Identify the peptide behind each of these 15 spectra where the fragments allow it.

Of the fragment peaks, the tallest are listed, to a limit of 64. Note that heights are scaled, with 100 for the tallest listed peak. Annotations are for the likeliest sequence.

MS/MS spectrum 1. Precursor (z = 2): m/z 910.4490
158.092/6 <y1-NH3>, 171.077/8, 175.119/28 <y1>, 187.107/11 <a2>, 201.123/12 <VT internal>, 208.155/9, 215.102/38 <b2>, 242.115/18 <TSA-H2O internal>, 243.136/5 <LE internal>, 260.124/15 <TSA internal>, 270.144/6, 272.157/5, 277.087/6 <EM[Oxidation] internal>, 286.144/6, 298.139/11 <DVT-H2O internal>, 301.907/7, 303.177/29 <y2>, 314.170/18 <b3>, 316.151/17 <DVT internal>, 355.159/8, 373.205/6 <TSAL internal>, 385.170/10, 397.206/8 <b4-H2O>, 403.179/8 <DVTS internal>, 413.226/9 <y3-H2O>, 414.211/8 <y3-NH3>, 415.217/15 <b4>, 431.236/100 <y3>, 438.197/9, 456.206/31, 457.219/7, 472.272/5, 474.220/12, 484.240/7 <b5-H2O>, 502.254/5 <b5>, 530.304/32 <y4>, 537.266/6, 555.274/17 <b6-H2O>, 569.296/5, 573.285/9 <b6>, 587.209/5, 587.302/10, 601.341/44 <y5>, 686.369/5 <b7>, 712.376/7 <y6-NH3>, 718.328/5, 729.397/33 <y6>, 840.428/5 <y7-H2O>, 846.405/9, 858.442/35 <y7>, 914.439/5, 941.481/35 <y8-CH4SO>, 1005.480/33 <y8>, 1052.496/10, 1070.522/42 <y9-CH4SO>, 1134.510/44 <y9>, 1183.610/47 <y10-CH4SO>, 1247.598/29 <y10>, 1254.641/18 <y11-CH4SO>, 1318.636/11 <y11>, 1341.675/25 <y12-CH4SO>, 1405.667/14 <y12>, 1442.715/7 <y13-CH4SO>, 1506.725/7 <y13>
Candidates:
- VDVTSALEM[Oxidation]EQAVQQR (confidence 0.99)
Monoisotopic mass: 1818.8782 Da | Cleavages seen: 14 of 15

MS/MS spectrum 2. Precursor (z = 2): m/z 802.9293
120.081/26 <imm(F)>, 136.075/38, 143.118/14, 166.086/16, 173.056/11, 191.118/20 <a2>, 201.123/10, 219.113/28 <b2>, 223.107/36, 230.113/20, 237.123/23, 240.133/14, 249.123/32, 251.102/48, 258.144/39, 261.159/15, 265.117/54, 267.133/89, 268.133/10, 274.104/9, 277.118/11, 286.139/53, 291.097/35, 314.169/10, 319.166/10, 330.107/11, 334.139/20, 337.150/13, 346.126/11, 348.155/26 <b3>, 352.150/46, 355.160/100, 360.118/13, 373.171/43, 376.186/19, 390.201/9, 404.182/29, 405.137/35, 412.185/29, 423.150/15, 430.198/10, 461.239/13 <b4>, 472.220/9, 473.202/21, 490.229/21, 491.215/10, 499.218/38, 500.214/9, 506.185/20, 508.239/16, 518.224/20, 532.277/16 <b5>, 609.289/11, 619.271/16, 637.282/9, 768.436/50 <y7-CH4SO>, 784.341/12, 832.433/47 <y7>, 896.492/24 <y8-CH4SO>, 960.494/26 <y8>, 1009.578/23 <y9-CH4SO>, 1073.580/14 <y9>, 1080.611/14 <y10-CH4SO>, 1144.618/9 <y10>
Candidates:
- AFELAIQPVQM[Oxidation]VSR (confidence 0.90)
Monoisotopic mass: 1603.8392 Da | Cleavages seen: 6 of 13

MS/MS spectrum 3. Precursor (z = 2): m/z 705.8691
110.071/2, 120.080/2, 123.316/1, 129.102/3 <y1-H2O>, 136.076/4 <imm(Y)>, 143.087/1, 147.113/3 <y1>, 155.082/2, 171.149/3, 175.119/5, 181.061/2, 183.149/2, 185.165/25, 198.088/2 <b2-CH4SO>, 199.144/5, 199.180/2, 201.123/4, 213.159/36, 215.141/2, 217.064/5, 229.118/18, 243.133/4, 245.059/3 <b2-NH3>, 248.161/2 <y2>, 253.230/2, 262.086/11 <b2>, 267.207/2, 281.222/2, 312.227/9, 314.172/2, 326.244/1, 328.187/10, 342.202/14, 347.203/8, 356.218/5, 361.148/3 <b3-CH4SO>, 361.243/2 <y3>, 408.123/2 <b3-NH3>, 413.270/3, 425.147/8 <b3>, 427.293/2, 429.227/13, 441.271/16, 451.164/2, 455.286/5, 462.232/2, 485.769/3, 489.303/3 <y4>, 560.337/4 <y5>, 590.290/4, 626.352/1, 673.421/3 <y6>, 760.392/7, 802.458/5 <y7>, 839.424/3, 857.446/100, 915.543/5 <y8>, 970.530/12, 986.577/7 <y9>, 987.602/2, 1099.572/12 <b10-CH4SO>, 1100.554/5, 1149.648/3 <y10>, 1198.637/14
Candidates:
- M[Oxidation]NYALELAQLTK (confidence 0.65)
- M[Oxidation]NYALEIAQLTK (confidence 0.25)
Mass alone cannot separate the I and L versions.

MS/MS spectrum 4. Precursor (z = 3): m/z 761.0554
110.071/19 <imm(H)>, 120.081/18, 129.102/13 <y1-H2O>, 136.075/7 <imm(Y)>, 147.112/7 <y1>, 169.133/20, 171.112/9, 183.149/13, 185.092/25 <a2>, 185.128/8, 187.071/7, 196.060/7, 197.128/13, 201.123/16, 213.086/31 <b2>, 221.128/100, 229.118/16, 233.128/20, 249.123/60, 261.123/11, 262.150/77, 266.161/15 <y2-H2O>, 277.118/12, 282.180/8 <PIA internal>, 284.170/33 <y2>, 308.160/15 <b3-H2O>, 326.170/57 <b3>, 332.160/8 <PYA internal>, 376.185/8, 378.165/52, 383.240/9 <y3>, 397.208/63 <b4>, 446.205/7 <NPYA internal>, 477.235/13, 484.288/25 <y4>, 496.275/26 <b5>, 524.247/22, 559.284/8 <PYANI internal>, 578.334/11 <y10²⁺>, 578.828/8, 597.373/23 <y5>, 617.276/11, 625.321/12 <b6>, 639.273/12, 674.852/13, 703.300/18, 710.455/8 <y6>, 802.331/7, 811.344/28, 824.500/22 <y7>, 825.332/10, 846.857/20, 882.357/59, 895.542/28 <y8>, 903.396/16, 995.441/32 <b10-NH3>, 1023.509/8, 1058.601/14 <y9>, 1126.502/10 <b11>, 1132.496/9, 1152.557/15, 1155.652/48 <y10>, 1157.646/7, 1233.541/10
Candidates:
- DPIAVESGENNPYANIITVHK (confidence 0.99)
Monoisotopic mass: 2280.1386 Da | Cleavages seen: 15 of 20

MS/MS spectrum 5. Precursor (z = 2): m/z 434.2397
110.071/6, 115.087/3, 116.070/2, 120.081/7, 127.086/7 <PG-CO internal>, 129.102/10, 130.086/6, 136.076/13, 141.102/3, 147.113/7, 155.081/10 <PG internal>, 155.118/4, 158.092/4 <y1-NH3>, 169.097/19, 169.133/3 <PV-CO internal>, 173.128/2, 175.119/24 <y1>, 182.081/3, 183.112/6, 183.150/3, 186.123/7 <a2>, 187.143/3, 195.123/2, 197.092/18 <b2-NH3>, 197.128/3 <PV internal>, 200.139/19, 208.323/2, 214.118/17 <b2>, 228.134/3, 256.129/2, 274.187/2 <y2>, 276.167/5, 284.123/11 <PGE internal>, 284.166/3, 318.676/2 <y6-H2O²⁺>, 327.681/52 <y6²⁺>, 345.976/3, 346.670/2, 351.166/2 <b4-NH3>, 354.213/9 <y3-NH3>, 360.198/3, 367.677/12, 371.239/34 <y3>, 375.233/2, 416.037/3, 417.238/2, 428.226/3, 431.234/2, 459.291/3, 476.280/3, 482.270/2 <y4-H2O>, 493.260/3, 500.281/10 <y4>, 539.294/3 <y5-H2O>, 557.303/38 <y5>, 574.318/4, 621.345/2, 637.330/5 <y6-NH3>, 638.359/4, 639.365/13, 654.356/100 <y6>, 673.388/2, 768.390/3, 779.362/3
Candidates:
- VNPGEPVR (confidence 0.99)
Monoisotopic mass: 866.4610 Da | Cleavages seen: 6 of 7

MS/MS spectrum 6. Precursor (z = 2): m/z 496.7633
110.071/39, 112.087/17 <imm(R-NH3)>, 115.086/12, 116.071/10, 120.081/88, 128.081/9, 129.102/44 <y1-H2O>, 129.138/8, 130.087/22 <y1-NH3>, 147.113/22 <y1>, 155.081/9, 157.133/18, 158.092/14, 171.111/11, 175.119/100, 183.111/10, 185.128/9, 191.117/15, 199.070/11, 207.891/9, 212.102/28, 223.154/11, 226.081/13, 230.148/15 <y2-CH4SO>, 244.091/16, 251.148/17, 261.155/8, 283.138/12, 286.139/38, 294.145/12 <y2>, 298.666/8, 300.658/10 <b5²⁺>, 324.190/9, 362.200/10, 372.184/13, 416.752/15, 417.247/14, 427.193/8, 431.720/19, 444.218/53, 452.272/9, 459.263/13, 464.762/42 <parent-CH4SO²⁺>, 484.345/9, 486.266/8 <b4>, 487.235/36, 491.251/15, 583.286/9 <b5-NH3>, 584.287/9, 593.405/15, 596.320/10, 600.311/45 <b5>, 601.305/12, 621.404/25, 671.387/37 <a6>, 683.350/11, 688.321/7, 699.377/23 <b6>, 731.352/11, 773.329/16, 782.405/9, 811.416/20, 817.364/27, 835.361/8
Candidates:
- RDTINVM[Oxidation]K (confidence 0.90)
Monoisotopic mass: 991.5121 Da | Cleavages seen: 4 of 7

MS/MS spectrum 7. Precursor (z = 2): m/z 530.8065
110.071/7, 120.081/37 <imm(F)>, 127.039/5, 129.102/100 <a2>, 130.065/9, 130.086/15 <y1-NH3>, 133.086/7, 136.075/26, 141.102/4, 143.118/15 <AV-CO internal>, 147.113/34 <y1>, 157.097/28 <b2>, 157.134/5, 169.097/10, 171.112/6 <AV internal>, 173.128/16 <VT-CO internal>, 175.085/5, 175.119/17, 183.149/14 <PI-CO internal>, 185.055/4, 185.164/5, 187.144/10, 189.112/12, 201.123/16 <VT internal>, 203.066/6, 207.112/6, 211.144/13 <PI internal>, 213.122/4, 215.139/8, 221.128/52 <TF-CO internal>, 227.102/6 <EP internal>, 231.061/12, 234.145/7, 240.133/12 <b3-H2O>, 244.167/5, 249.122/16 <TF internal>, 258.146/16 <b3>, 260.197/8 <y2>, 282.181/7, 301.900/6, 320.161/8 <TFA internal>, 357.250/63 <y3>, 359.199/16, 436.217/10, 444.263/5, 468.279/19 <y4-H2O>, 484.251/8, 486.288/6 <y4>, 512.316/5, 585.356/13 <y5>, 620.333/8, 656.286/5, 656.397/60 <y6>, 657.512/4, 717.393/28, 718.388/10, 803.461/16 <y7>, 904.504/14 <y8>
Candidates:
- GVTFAVEPIK (confidence 0.99)
Monoisotopic mass: 1059.5964 Da | Cleavages seen: 8 of 9

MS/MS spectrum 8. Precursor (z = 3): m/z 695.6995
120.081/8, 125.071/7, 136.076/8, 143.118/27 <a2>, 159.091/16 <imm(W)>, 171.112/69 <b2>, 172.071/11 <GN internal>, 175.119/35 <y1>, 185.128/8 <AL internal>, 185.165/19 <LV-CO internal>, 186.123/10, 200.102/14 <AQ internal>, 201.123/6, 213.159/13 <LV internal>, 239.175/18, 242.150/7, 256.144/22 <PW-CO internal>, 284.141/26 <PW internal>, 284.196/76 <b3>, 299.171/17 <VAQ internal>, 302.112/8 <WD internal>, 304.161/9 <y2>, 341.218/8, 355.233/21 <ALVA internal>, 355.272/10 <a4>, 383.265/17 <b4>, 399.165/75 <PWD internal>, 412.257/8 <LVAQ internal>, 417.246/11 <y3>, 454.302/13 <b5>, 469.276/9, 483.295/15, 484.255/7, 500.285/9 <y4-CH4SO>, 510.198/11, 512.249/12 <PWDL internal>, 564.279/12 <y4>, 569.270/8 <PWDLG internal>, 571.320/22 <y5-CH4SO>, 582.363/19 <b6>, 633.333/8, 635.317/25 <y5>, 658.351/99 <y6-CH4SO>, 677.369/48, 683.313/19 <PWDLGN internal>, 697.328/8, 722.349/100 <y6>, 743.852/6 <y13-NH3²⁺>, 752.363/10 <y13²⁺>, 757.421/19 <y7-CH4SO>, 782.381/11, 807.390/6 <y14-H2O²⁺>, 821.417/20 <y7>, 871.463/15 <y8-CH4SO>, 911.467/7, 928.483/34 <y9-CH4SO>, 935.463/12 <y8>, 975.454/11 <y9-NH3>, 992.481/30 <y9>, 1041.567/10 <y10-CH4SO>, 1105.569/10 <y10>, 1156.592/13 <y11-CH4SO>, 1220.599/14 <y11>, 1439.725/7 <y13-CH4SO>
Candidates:
- VALVAQPWDLGNVSAM[Oxidation]LER (confidence 0.99)
Monoisotopic mass: 2084.0725 Da | Cleavages seen: 16 of 18

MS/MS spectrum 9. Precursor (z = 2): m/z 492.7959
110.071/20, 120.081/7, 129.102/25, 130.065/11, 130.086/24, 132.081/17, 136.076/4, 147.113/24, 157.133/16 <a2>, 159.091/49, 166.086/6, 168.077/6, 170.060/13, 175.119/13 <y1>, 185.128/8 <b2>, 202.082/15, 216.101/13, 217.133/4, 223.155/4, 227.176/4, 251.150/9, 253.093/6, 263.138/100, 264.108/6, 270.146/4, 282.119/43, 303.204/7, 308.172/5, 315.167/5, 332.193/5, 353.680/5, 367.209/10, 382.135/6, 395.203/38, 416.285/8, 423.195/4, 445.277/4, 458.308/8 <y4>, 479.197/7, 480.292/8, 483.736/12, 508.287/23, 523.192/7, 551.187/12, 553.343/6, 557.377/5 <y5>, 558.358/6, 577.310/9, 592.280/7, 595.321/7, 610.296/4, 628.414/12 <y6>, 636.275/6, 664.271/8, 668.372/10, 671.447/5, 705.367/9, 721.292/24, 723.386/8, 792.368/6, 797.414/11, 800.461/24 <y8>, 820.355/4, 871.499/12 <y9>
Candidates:
- LAGDAVIGLR (confidence 0.90)
Monoisotopic mass: 983.5764 Da | Cleavages seen: 6 of 9

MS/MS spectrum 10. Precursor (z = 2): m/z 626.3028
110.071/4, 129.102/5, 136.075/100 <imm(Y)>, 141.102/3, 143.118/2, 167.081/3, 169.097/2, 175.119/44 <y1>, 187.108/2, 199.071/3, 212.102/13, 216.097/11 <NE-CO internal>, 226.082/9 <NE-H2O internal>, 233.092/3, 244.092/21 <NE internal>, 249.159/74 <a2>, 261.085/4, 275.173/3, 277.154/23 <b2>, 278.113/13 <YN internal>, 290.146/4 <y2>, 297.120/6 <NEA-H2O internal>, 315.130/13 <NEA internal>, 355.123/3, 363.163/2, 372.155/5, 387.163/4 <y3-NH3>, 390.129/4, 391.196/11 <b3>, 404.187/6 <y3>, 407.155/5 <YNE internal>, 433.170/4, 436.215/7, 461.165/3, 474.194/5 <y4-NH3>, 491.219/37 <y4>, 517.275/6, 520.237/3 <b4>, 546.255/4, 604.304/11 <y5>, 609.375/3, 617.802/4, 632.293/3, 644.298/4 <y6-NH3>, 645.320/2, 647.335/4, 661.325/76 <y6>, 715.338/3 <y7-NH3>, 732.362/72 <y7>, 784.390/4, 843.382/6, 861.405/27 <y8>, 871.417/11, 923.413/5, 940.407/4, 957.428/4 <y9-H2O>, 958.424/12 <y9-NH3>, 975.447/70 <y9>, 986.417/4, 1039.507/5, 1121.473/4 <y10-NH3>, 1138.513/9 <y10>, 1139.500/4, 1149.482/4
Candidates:
- LYNEAGISNDR (confidence 0.99)
Monoisotopic mass: 1250.5891 Da | Cleavages seen: 10 of 10

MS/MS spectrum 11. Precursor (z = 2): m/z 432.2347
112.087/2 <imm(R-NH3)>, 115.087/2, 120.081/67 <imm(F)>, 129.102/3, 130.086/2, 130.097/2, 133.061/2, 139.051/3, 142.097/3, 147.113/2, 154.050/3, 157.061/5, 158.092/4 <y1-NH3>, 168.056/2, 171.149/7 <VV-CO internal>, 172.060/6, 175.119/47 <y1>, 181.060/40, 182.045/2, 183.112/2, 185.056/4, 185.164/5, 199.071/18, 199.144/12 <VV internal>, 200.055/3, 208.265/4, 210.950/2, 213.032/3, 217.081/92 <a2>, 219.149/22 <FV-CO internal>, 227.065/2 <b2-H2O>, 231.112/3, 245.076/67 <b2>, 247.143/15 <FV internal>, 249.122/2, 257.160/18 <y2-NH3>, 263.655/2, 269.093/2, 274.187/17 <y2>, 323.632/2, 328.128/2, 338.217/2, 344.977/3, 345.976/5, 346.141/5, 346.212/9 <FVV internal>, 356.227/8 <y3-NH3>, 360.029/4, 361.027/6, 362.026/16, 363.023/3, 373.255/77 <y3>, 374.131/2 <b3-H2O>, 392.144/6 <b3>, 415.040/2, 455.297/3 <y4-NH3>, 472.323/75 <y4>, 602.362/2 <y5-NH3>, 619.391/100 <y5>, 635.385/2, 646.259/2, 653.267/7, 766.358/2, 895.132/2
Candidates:
- DEFVVVR (confidence 0.99)
Monoisotopic mass: 862.4549 Da | Cleavages seen: 5 of 6

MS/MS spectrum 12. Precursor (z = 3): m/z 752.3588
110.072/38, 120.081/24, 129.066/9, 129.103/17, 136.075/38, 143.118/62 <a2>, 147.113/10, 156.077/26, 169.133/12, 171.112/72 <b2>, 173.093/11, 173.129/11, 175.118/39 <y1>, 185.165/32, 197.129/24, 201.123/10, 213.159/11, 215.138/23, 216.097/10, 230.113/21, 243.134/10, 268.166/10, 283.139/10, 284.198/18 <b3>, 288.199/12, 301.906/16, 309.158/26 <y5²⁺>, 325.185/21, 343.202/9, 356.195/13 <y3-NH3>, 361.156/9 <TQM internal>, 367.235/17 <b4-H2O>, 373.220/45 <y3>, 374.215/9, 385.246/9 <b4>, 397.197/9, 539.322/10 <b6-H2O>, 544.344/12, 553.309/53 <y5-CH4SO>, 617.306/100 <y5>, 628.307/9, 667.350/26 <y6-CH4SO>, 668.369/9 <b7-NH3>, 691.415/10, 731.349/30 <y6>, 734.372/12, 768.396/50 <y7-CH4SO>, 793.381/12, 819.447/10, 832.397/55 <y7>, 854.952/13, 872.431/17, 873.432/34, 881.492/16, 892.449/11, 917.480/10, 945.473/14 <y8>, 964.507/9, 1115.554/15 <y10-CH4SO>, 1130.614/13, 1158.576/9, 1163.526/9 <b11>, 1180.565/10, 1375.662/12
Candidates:
- AVITATQMMESM[Oxidation]ITNPM[Oxidation]PTR (confidence 0.50)
- AVITATQMM[Oxidation]ESMITNPM[Oxidation]PTR (confidence 0.30)
- AVITATQM[Oxidation]MESMITNPM[Oxidation]PTR (confidence 0.15)
Localization is not certain.

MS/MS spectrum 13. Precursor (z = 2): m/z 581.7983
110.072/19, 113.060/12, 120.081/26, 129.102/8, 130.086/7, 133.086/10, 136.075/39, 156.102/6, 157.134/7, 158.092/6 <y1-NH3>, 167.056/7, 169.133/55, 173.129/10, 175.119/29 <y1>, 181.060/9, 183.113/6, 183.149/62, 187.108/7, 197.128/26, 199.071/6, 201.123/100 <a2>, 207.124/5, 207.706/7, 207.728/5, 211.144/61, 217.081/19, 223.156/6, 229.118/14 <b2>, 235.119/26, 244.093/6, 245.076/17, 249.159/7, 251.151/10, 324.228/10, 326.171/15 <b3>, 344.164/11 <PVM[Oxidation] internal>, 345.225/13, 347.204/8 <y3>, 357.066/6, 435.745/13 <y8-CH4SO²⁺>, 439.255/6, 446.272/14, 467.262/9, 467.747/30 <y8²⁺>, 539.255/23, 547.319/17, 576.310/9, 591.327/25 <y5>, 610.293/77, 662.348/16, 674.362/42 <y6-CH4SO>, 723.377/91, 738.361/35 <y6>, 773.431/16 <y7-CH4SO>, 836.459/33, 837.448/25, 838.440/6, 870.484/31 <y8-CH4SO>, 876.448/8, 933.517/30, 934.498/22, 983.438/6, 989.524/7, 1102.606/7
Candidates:
- DIPVM[Oxidation]MLTAR (confidence 0.90)
Monoisotopic mass: 1161.5886 Da | Cleavages seen: 6 of 9

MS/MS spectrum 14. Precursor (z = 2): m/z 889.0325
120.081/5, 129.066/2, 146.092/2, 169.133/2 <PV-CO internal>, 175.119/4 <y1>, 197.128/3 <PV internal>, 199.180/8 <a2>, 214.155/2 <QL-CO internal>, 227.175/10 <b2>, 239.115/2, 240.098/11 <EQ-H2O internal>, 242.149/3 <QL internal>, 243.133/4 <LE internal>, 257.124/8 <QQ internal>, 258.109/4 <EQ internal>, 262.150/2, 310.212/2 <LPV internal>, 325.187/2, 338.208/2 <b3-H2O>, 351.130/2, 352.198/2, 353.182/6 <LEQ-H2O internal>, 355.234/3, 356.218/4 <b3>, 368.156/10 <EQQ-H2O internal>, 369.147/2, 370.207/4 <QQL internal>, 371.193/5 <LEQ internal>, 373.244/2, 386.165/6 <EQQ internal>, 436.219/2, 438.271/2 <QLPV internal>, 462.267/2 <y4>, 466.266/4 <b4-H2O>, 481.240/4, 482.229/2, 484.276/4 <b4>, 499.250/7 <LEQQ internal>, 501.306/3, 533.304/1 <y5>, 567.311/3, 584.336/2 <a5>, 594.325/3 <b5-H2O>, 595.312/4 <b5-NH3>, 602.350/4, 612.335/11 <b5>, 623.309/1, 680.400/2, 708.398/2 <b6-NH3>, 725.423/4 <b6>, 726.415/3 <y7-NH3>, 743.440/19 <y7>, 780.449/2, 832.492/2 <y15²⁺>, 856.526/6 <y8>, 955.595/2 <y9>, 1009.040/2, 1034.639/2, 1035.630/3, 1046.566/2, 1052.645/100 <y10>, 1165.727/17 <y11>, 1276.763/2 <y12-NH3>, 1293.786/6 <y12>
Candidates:
- ILEQQLPVLPLASSLR (confidence 0.99)
Monoisotopic mass: 1776.0509 Da | Cleavages seen: 12 of 15

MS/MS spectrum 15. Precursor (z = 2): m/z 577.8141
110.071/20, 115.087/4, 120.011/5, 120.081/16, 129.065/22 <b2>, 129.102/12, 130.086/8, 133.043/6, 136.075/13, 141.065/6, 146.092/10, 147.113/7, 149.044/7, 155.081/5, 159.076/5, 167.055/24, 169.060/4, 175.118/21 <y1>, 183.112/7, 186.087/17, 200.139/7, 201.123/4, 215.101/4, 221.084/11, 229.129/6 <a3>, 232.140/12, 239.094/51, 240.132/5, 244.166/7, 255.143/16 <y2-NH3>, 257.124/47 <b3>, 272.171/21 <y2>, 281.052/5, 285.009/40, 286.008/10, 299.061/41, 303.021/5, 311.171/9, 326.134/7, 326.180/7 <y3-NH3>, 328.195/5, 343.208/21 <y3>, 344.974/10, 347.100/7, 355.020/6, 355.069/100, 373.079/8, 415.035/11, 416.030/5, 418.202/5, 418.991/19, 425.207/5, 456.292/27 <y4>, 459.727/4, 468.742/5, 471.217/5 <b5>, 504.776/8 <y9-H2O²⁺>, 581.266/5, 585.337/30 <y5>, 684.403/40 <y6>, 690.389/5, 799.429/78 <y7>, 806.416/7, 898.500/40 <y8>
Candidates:
- AGQVDVELAPR (confidence 0.99)
Monoisotopic mass: 1153.6091 Da | Cleavages seen: 9 of 10

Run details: Digestion of the proteins employed trypsin. Peptides were fragmented with HCD and the spectra were recorded on Q Exactive.